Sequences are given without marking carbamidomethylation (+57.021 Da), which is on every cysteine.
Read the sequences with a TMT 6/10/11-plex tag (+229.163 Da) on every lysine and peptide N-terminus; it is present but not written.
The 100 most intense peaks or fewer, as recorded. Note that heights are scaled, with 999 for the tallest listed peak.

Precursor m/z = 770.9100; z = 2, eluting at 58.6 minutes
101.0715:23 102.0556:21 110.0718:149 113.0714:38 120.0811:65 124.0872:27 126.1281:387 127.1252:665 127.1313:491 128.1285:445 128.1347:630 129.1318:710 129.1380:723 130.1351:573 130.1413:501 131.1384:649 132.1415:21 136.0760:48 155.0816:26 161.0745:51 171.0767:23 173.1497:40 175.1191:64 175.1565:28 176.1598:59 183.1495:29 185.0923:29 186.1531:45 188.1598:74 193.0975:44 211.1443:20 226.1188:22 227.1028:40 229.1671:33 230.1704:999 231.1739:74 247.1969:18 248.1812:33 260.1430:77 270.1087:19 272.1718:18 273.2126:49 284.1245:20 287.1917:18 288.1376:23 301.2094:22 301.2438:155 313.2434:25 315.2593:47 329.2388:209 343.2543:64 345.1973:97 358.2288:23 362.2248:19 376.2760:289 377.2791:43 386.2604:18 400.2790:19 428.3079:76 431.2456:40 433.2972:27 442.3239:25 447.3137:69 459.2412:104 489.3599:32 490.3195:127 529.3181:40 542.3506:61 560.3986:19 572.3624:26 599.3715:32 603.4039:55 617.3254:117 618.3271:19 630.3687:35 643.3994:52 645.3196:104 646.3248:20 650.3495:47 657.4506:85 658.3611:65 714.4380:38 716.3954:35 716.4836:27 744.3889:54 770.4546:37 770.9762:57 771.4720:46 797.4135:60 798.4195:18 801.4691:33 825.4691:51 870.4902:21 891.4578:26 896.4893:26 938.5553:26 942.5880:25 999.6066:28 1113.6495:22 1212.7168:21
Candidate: DNWVFCGGK
Confidence: probable
Modified residues: only the fixed ones
Elemental formula: C64[13C]8H107N15[15N]2O18S
Calculated mass: 1539.7910 Da
Mass error: +9.4 ppm
Share of listed intensity explained: 74%
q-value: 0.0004
Protein: Protein FAM3C (Fam3c, Q91VU0)
Residues the ladder does not order: none
Peak identities: 376.2760 = y(1), 433.2972 = y(2), 490.3195 = y(3), 650.3495 = y(4), 797.4135 = y(5), 896.4893 = y(6), 345.1973 = b(1), 459.2412 = b(2), 645.3196 = b(3), 744.3889 = b(4), 891.4578 = b(5), 431.2456 = a(2), 617.3254 = a(3), 716.3954 = a(4), 120.0811 = imm. F, 230.1704 = whole tag, 126.1281 = reporter, 127.1252 = reporter, 127.1313 = reporter, 128.1285 = reporter, 128.1347 = reporter, 129.1318 = reporter, 129.1380 = reporter, 130.1351 = reporter, 130.1413 = reporter, 131.1384 = reporter, 132.1415 = reporter 13C, 231.1739 = whole tag 13C, 377.2791 = y(1) 13C, 618.3271 = a(3) 13C, 646.3248 = b(3) 13C, 798.4195 = y(5) 13C
Likely interfering peptide: VVNGPEILNK, 2+, precursor 770.98. Ions: 428.3079 = b(2), 542.3506 = b(3), 599.3715 = b(4), 603.4039 = y(3), 716.4836 = y(4), 825.4691 = b(6), 938.5553 = b(7), 942.5880 = y(6), 999.6066 = y(7), 1113.6495 = y(8), 1212.7168 = y(9)

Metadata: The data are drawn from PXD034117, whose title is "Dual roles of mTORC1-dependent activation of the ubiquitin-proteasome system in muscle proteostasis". The sample was prepared from Mus musculus. Sample conditions: material: skeletal muscle. The sample was digested using trypsin. The spectra were recorded on Q Exactive HF.